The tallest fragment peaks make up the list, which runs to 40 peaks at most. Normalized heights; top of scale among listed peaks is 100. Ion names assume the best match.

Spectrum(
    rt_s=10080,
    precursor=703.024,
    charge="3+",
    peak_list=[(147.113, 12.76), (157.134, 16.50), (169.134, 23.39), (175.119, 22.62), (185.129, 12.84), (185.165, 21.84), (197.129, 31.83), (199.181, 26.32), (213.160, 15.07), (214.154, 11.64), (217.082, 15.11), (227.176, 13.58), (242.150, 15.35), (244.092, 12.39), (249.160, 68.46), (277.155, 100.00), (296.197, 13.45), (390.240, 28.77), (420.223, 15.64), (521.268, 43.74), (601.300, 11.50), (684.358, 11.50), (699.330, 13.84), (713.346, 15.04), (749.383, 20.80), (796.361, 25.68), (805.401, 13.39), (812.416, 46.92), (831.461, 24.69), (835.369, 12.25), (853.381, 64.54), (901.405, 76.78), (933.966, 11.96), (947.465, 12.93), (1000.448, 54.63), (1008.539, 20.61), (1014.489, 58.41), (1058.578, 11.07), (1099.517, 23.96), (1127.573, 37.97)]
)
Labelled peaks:
175.119 → y1
199.181 → a2
227.176 → b2
296.197 → int(VPV)
420.223 → y4
521.268 → y5
713.346 → b6
796.361 → y7
812.416 → b7
835.369 → y8-18
853.381 → y8
1000.448 → y9
1008.539 → b9
1099.517 → y10
Top hit: LIDQDQVPVVFGGW(diox)TSASR 90%
PTMs: dioxidation on W14
Elemental formula: C93H143N25O31
Calculated mass: 2106.0382 Da
Intensity explained: 37%
Bond coverage: 10 of 18
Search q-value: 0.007
Observed mass: 2106.050 Da

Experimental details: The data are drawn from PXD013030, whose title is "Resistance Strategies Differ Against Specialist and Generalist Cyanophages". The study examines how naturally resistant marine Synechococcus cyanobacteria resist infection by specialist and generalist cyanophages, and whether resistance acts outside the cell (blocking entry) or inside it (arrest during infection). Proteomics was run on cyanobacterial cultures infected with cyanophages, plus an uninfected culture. The sample: organism: Synechococcus; treatment: cyanophage infection. Proteolytic enzyme: trypsin. Which instrument and fragmentation? Q Exactive and HCD.